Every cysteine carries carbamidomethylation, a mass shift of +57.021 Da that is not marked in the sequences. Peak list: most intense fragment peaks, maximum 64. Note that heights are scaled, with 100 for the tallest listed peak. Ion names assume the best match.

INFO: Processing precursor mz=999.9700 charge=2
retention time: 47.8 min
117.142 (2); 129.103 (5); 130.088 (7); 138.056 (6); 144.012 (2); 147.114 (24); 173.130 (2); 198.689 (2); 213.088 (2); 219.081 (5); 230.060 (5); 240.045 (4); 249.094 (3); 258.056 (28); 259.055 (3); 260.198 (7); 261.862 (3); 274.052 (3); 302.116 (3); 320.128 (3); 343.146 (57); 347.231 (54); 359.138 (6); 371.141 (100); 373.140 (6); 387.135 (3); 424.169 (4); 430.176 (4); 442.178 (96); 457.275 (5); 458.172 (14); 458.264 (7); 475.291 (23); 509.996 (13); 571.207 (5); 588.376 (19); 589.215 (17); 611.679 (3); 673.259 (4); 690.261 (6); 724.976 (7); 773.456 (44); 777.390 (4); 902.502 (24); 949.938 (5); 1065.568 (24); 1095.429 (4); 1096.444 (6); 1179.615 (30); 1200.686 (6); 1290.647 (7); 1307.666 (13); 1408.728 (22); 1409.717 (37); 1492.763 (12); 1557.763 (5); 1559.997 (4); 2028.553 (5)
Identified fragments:
- b3-H2O, 371.141
- b4-H2O, 442.178
- y3, 347.231
- y7, 773.456
- y10, 1179.615
- b2-H2O, 258.056
- y9, 1065.568
- y8, 902.502
- y1, 147.114
- y4, 475.291
- y12, 1408.728
- y5, 588.376
- y11, 1307.666
- y4-NH3, 458.264
- y11-NH3, 1290.647
- y2, 260.198
- y1-NH3, 130.088
- y1-H2O, 129.103
- y4-H2O, 457.275
Match: CN(deam)LAMTQNYEGQLQSLK (confidence 0.60) or CNLAMTQNYEGQLQSLK picked at isotope +1 (confidence 0.20) or CNLAMTQ(deam)NYEGQLQSLK (confidence 0.05)
Precursor neutral mass: 1997.925 Da

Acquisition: The sample analysed here came from Homo sapiens. Protease used: trypsin. How were the ions fragmented? By HCD.